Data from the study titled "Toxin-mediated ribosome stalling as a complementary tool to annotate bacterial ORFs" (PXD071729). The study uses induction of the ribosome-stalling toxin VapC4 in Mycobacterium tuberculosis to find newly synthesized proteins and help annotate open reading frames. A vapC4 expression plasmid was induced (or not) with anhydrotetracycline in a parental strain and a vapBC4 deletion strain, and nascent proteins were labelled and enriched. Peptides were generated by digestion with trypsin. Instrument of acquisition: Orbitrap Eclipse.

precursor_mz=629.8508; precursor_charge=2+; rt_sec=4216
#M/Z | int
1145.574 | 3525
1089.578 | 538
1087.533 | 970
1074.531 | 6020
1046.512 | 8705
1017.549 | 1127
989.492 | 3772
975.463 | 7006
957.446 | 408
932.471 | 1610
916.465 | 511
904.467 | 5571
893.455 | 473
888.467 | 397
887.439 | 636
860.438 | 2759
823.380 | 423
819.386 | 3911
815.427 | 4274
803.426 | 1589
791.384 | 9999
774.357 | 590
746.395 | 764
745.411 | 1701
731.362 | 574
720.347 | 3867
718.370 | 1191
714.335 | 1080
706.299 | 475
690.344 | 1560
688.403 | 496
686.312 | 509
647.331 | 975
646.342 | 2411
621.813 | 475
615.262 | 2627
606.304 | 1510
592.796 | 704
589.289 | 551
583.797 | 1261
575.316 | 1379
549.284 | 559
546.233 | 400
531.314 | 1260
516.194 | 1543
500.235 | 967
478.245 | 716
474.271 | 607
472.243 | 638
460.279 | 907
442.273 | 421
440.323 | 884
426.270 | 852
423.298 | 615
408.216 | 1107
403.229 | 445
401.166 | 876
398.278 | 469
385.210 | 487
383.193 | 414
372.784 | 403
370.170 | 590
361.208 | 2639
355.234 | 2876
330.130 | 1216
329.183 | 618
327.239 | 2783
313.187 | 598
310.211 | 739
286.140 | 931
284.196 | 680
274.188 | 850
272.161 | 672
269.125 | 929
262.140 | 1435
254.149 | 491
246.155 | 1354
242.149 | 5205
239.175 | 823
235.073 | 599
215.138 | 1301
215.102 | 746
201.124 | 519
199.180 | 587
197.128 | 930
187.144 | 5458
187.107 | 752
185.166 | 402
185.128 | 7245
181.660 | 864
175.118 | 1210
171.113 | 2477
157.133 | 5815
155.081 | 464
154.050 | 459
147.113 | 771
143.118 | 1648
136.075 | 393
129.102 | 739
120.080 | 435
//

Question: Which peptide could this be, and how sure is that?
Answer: {"LGALIANGAAMTR": "99%"}

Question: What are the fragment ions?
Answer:
791.38 → y8
904.47 → y9
242.15 → b3
720.35 → y7
355.23 → b4
327.24 → a4
171.11 → b2
143.12 → a2
606.30 → y6
175.12 → y1
1017.55 → y10
478.25 → y4
887.44 → y9-NH3
774.36 → y8-NH3
549.28 → y5
Probably mixed in: SM(+15.99)SELAAPGNTPSLDEVR, charge 3, m/z 630.63; its peaks: b2 235.07, y2 274.19, y3 403.23, y6 718.37, y7 815.43, y10 1087.53